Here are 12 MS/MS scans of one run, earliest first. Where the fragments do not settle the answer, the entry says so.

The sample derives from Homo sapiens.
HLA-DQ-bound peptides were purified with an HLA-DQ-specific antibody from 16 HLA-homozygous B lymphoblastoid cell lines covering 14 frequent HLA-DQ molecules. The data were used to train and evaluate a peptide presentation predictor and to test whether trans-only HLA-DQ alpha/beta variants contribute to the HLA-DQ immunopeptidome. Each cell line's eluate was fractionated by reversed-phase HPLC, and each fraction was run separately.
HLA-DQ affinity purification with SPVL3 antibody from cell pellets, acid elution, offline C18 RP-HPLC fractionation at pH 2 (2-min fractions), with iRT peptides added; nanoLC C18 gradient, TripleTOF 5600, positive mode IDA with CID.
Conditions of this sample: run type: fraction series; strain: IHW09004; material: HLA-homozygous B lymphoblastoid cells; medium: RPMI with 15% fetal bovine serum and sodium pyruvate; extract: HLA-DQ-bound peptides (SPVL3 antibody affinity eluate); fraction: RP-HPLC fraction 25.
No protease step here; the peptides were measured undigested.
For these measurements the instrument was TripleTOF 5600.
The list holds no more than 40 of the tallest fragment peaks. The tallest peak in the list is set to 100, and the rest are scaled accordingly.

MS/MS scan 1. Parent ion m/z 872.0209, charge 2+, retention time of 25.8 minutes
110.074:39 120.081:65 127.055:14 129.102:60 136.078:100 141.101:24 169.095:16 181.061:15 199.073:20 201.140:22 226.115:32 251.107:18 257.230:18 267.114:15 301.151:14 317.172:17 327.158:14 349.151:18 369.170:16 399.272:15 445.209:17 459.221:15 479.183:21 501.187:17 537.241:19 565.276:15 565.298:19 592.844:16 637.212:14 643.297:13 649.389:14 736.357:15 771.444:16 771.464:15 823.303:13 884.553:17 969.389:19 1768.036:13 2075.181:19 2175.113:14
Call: APPVRHLIATQLLSNL 0.90
Modified residues: none
Order not fixed by the main ion series: A1-P2, P3-L7, A9-Q11, L13-L16
Peak annotations:
110.074 39 Imm-H
120.081 65 ?
127.055 14 ?
129.102 60 ?
136.078 100 ?
141.101 24 a2
169.095 16 b2
181.061 15 ?
199.073 20 ?
201.140 22 ?
226.115 32 ?
251.107 18 ?
257.230 18 ?
267.114 15 ?
301.151 14 ?
317.172 17 ?
327.158 14 ?
349.151 18 ?
369.170 16 ?
399.272 15 ?
445.209 17 ?
459.221 15 ?
479.183 21 ?
501.187 17 ?
537.241 19 ?
565.276 15 ?
565.298 19 ?
592.844 16 b11²⁺
637.212 14 ?
643.297 13 ?
649.389 14 b12²⁺
736.357 15 ?
771.444 16 y7-NH3
771.464 15 b7
823.303 13 ?
884.553 17 b8
969.389 19 ?
1768.036 13 ?
2075.181 19 ?
2175.113 14 ?

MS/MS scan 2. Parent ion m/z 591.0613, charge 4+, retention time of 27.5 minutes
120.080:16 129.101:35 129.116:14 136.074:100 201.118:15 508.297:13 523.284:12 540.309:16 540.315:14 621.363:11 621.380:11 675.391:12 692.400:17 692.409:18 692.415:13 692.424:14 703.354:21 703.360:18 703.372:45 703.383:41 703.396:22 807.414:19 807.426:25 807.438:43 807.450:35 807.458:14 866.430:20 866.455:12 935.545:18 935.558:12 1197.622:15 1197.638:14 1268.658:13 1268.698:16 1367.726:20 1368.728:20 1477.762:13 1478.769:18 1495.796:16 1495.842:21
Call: KPSINYYQVADFKDALARVY 0.99
Modified residues: none
Order not fixed by the main ion series: K1-N5, D11-F12, A17-Y20
Peak annotations:
120.080 16 Imm-F
129.101 35 ?
129.116 14 Imm-R
136.074 100 Imm-Y
201.118 15 ?
508.297 13 y4
523.284 12 b5-NH3
540.309 16 ?
540.315 14 b5
621.363 11 ?
621.380 11 y5
675.391 12 y6-NH3
692.400 17 ?
692.409 18 y6
692.415 13 ?
692.424 14 ?
703.354 21 ?
703.360 18 ?
703.372 45 b6
703.383 41 ?
703.396 22 ?
807.414 19 ?
807.426 25 ?
807.438 43 y7
807.450 35 ?
807.458 14 ?
866.430 20 b7
866.455 12 ?
935.545 18 y8
935.558 12 ?
1197.622 15 y10
1197.638 14 ?
1268.658 13 y11
1268.698 16 ?
1367.726 20 y12
1368.728 20 y12 isotope
1477.762 13 y13-H2O
1478.769 18 y13-NH3
1495.796 16 y13
1495.842 21 ?

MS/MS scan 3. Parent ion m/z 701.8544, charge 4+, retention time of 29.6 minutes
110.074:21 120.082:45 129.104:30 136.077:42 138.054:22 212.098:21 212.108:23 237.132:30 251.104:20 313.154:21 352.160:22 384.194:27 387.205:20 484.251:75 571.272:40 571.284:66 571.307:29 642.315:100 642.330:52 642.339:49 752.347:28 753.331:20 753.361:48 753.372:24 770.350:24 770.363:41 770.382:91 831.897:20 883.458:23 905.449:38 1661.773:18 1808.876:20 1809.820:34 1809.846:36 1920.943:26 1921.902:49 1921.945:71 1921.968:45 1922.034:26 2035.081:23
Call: APNTFKTLDSWRDEFLIQASPRDP 0.90
Modified residues: none
Order not fixed by the main ion series: A1-T4, F5-E14, R22-P24
Peak annotations:
110.074 21 ?
120.082 45 Imm-F
129.104 30 ?
136.077 42 ?
138.054 22 ?
212.098 21 ?
212.108 23 ?
237.132 30 ?
251.104 20 ?
313.154 21 y6-NH3²⁺
352.160 22 ?
384.194 27 b4
387.205 20 y3
484.251 75 y4
571.272 40 ?
571.284 66 y5
571.307 29 ?
642.315 100 y6
642.330 52 b6-NH3
642.339 49 ?
752.347 28 y7-H2O
753.331 20 ?
753.361 48 y7-NH3
753.372 24 ?
770.350 24 ?
770.363 41 ?
770.382 91 y7
831.897 20 ?
883.458 23 y8
905.449 38 ?
1661.773 18 b14
1808.876 20 b15
1809.820 34 ?
1809.846 36 ?
1920.943 26 ?
1921.902 49 ?
1921.945 71 b16
1921.968 45 ?
1922.034 26 ?
2035.081 23 b17

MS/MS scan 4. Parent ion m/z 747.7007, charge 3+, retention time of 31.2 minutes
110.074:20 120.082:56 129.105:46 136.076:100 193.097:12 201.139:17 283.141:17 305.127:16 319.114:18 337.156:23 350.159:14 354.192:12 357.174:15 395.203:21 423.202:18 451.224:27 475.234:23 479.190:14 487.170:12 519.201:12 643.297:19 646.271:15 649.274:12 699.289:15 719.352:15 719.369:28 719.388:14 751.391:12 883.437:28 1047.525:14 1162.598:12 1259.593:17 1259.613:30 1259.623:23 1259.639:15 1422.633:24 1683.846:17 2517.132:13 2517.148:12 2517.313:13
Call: WYLENIYPDSQIPRHYF 0.90
Modified residues: none
Order not fixed by the main ion series: W1-Y2, L3-I6, S10-I12, P13-F17
Peak annotations:
110.074 20 Imm-H
120.082 56 Imm-F
129.105 46 ?
136.076 100 Imm-Y
193.097 12 ?
201.139 17 ?
283.141 17 ?
305.127 16 ?
319.114 18 ?
337.156 23 ?
350.159 14 b2
354.192 12 ?
357.174 15 internal-LEN
395.203 21 ?
423.202 18 ?
451.224 27 ?
475.234 23 ?
479.190 14 ?
487.170 12 ?
519.201 12 ?
643.297 19 ?
646.271 15 ?
649.274 12 ?
699.289 15 ?
719.352 15 ?
719.369 28 y5
719.388 14 ?
751.391 12 ?
883.437 28 ?
1047.525 14 y8
1162.598 12 y9
1259.593 17 ?
1259.613 30 y10
1259.623 23 ?
1259.639 15 ?
1422.633 24 y11
1683.846 17 ?
2517.132 13 ?
2517.148 12 ?
2517.313 13 ?

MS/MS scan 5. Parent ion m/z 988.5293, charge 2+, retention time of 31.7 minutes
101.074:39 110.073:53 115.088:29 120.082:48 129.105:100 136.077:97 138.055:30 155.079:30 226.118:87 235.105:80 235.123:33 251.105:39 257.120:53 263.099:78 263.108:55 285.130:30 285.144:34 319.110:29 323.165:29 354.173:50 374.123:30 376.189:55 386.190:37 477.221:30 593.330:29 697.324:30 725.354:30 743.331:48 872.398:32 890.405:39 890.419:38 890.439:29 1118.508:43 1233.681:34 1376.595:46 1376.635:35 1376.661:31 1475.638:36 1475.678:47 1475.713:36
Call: DFLETHFLDEEVKLIK 0.90
Modified residues: none
Order not fixed by the main ion series: D1-F2, E4-H6, L8-D9, K13-K16
Peak annotations:
101.074 39 ?
110.073 53 Imm-H
115.088 29 ?
120.082 48 Imm-F
129.105 100 y1-H2O
136.077 97 ?
138.055 30 ?
155.079 30 ?
226.118 87 ?
235.105 80 a2
235.123 33 ?
251.105 39 ?
257.120 53 ?
263.099 78 b2
263.108 55 ?
285.130 30 ?
285.144 34 ?
319.110 29 ?
323.165 29 ?
354.173 50 ?
374.123 30 internal-DEE
376.189 55 b3
386.190 37 ?
477.221 30 ?
593.330 29 ?
697.324 30 ?
725.354 30 b6-H2O
743.331 48 b6
872.398 32 b7-H2O
890.405 39 b7
890.419 38 ?
890.439 29 ?
1118.508 43 b9
1233.681 34 y10
1376.595 46 b11
1376.635 35 ?
1376.661 31 ?
1475.638 36 ?
1475.678 47 b12
1475.713 36 ?

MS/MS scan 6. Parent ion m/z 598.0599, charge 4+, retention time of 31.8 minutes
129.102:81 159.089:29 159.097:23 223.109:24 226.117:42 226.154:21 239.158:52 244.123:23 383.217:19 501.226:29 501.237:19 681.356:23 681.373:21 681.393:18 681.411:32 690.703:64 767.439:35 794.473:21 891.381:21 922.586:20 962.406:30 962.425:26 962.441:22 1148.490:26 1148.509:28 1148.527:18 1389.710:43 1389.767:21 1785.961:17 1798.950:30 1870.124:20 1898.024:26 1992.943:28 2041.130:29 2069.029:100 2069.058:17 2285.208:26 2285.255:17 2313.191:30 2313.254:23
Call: DKQEFQDAWKLPKIAVDGPFG 0.99
Modified residues: none
Order not fixed by the main ion series: D1-K2, Q3-E4, F5-D7, K10-L11, P12-A15, D17-G18, F20-G21
Peak annotations:
129.102 81 ?
159.089 29 Imm-W
159.097 23 ?
223.109 24 y2
226.117 42 b2-H2O
226.154 21 ?
239.158 52 ?
244.123 23 b2
383.217 19 ?
501.226 29 b4
501.237 19 ?
681.356 23 ?
681.373 21 ?
681.393 18 ?
681.411 32 ?
690.703 64 b18³⁺
767.439 35 ?
794.473 21 ?
891.381 21 b7
922.586 20 ?
962.406 30 ?
962.425 26 b8
962.441 22 ?
1148.490 26 ?
1148.509 28 b9
1148.527 18 ?
1389.710 43 b11
1389.767 21 ?
1785.961 17 ?
1798.950 30 b15
1870.124 20 ?
1898.024 26 b16
1992.943 28 ?
2041.130 29 ?
2069.029 100 ?
2069.058 17 ?
2285.208 26 ?
2285.255 17 ?
2313.191 30 ?
2313.254 23 ?

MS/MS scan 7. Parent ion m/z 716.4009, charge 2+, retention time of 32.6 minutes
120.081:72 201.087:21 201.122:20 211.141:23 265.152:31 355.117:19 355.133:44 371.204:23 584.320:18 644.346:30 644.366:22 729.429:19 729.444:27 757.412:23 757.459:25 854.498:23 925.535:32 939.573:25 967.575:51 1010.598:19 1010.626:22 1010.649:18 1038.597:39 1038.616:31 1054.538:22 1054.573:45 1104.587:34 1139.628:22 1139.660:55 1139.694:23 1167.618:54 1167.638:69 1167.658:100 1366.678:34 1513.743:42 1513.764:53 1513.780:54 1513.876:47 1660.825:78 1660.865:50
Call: IPVSRGFPIAEVF 0.99
Modified residues: none
Order not fixed by the main ion series: I1-P2, V3-F7, V12-F13
Peak annotations:
120.081 72 Imm-F
201.087 21 ?
201.122 20 ?
211.141 23 b2
265.152 31 y2
355.117 19 ?
355.133 44 ?
371.204 23 ?
584.320 18 b11²⁺
644.346 30 internal-PVSRGF
644.366 22 ?
729.429 19 ?
729.444 27 a7
757.412 23 ?
757.459 25 b7
854.498 23 b8
925.535 32 ?
939.573 25 a9
967.575 51 b9
1010.598 19 ?
1010.626 22 a10
1010.649 18 ?
1038.597 39 ?
1038.616 31 b10
1054.538 22 ?
1054.573 45 ?
1104.587 34 y10-H2O
1139.628 22 ?
1139.660 55 a11
1139.694 23 ?
1167.618 54 ?
1167.638 69 ?
1167.658 100 b11
1366.678 34 ?
1513.743 42 ?
1513.764 53 ?
1513.780 54 ?
1513.876 47 ?
1660.825 78 ?
1660.865 50 ?

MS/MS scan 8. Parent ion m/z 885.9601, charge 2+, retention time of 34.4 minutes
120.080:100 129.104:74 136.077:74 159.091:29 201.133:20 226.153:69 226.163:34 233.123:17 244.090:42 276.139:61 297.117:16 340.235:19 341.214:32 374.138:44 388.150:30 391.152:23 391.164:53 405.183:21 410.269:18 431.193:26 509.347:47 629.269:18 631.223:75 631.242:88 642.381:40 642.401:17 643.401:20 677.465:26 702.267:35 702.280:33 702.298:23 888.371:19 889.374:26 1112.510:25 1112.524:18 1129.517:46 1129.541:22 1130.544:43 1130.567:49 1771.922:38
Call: (pyro)-QEFQDAWKLPKIAVD 0.90
Modified residues: cyclisation to pyroglutamate on the N-terminus
Order not fixed by the main ion series: Q1-F3, Q4-D5, K8-L9, P10-D15
Peak annotations:
120.080 100 Imm-F
129.104 74 ?
136.077 74 ?
159.091 29 Imm-W
201.133 20 ?
226.153 69 ?
226.163 34 ?
233.123 17 ?
244.090 42 ?
276.139 61 ?
297.117 16 ?
340.235 19 ?
341.214 32 ?
374.138 44 ?
388.150 30 b3
391.152 23 ?
391.164 53 internal-FQD
405.183 21 internal-EFQ
410.269 18 ?
431.193 26 ?
509.347 47 internal-PKIAV
629.269 18 ?
631.223 75 ?
631.242 88 b5
642.381 40 y6
642.401 17 ?
643.401 20 ?
677.465 26 ?
702.267 35 b6
702.280 33 ?
702.298 23 ?
888.371 19 b7
889.374 26 ?
1112.510 25 b9-NH3
1112.524 18 ?
1129.517 46 ?
1129.541 22 b9
1130.544 43 ?
1130.567 49 ?
1771.922 38 ?

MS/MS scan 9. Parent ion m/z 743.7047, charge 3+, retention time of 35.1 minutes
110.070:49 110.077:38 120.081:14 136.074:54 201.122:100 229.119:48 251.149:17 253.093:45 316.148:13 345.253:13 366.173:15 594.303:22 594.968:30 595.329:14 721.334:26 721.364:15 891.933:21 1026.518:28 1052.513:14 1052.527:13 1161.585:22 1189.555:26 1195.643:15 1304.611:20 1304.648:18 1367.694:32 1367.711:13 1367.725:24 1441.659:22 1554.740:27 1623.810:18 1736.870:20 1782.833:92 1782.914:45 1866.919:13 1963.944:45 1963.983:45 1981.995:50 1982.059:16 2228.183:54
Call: DIIHDFQRGLTAYHDISLD 0.90
Modified residues: none
Order not fixed by the main ion series: D1-I2, I3-D5, F6-L10, T11-A12, Y13-D15, I16-D19
Peak annotations:
110.070 49 Imm-H
110.077 38 ?
120.081 14 Imm-F
136.074 54 Imm-Y
201.122 100 a2
229.119 48 b2
251.149 17 ?
253.093 45 ?
316.148 13 y3-H2O
345.253 13 ?
366.173 15 internal-IHD
594.303 22 b5
594.968 30 ?
595.329 14 ?
721.334 26 ?
721.364 15 ?
891.933 21 b15²⁺
1026.518 28 ?
1052.513 14 ?
1052.527 13 ?
1161.585 22 ?
1189.555 26 ?
1195.643 15 b10
1304.611 20 ?
1304.648 18 ?
1367.694 32 ?
1367.711 13 b12
1367.725 24 ?
1441.659 22 ?
1554.740 27 ?
1623.810 18 ?
1736.870 20 ?
1782.833 92 b15
1782.914 45 ?
1866.919 13 ?
1963.944 45 ?
1963.983 45 ?
1981.995 50 ?
1982.059 16 ?
2228.183 54 ?

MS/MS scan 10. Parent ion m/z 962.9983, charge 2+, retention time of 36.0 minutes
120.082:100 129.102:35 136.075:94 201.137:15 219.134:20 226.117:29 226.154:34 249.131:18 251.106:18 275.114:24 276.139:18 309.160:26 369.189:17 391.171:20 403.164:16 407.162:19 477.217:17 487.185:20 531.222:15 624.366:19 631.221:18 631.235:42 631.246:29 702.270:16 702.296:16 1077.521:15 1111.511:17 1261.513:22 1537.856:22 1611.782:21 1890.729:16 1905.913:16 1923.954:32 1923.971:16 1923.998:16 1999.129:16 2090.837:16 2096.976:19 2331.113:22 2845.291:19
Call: (pyro)-QEFQDAWKLPKIAVDGP 0.60
Peak annotations:
120.082 100 Imm-F
129.102 35 ?
136.075 94 ?
201.137 15 ?
219.134 20 ?
226.117 29 ?
226.154 34 ?
249.131 18 ?
251.106 18 ?
275.114 24 ?
276.139 18 ?
309.160 26 ?
369.189 17 y4-H2O
391.171 20 ?
403.164 16 ?
407.162 19 ?
477.217 17 ?
487.185 20 ?
531.222 15 ?
624.366 19 internal-PKIAVD
631.221 18 ?
631.235 42 b5
631.246 29 ?
702.270 16 b6
702.296 16 ?
1077.521 15 ?
1111.511 17 b9-H2O
1261.513 22 ?
1537.856 22 y14
1611.782 21 ?
1890.729 16 ?
1905.913 16 ?
1923.954 32 ?
1923.971 16 ?
1923.998 16 ?
1999.129 16 ?
2090.837 16 ?
2096.976 19 ?
2331.113 22 ?
2845.291 19 ?

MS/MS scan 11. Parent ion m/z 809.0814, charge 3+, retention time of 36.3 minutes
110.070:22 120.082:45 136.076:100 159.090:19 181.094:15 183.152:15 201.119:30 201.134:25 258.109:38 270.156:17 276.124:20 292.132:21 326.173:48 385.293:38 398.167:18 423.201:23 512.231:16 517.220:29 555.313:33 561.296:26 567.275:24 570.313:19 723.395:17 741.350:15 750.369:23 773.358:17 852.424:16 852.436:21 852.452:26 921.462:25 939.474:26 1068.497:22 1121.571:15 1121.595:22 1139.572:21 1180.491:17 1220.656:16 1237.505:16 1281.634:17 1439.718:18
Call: TPKEVPAESVTVWIDPLDATQE 0.90
Modified residues: none
Order not fixed by the main ion series: T1-V5, P6-A7, V10-T11, V12-D15, P16-T20, Q21-E22
Peak annotations:
110.070 22 ?
120.082 45 ?
136.076 100 ?
159.090 19 Imm-W
181.094 15 b2-H2O
183.152 15 ?
201.119 30 ?
201.134 25 ?
258.109 38 y2-H2O
270.156 17 ?
276.124 20 y2
292.132 21 ?
326.173 48 internal-EVP
385.293 38 ?
398.167 18 ?
423.201 23 ?
512.231 16 ?
517.220 29 ?
555.313 33 b5
561.296 26 b11-H2O²⁺
567.275 24 ?
570.313 19 b11²⁺
723.395 17 b7
741.350 15 ?
750.369 23 ?
773.358 17 y7
852.424 16 ?
852.436 21 ?
852.452 26 b8
921.462 25 b9-H2O
939.474 26 b9
1068.497 22 ?
1121.571 15 ?
1121.595 22 b11-H2O
1139.572 21 b11
1180.491 17 ?
1220.656 16 b12-H2O
1237.505 16 ?
1281.634 17 ?
1439.718 18 ?

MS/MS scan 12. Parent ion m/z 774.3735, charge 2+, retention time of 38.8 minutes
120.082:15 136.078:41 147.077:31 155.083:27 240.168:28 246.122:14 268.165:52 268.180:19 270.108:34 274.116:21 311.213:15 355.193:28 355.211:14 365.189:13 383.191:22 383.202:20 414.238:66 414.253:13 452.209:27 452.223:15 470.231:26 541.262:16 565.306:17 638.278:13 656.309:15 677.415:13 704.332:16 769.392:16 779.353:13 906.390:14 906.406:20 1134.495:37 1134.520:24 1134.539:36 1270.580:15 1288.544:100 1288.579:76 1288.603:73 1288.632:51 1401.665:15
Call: IDGPLSWYSDPGLAG 0.90
Modified residues: none
Order not fixed by the main ion series: I1-P4, L5-W7, Y8-D10, P11-G12, A14-G15
Peak annotations:
120.082 15 ?
136.078 41 Imm-Y
147.077 31 y2
155.083 27 ?
240.168 28 ?
246.122 14 ?
268.165 52 internal-GPL
268.180 19 ?
270.108 34 internal-DGP
274.116 21 ?
311.213 15 ?
355.193 28 a4
355.211 14 ?
365.189 13 b4-H2O
383.191 22 b4
383.202 20 ?
414.238 66 y5
414.253 13 ?
452.209 27 ?
452.223 15 ?
470.231 26 ?
541.262 16 ?
565.306 17 b6-H2O
638.278 13 ?
656.309 15 ?
677.415 13 ?
704.332 16 ?
769.392 16 b7
779.353 13 y8
906.390 14 ?
906.406 20 ?
1134.495 37 ?
1134.520 24 b10
1134.539 36 ?
1270.580 15 b12-H2O
1288.544 100 ?
1288.579 76 b12
1288.603 73 ?
1288.632 51 ?
1401.665 15 b13